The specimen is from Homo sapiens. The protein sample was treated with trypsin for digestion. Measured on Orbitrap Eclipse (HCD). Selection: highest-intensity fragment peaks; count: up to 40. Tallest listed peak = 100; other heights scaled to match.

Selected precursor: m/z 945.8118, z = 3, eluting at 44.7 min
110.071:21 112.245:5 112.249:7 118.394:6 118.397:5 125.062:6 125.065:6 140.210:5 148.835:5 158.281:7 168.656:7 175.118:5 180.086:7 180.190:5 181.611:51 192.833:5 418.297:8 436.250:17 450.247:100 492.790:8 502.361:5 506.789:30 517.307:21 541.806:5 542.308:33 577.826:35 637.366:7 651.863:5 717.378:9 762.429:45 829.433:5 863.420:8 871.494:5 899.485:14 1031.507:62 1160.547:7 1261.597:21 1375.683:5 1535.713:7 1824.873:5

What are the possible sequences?
(tmtpro)-LASGEHIAAFC(cam)LTEPASGSDAASIR
How sure: almost certain, 99%

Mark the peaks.
y1+ at 175.118, y5+ at 517.307, y9+ at 863.420, y11+ at 1031.507, y12+ at 1160.547, y13+ at 1261.597, b1+ at 418.297, b5+ at 762.429, b6+ at 899.485, b6++ at 450.247, b7++ at 506.789, b8++ at 542.308, b9++ at 577.826, b13-H2O++ at 829.433, a6+ at 871.494, H immonium at 110.071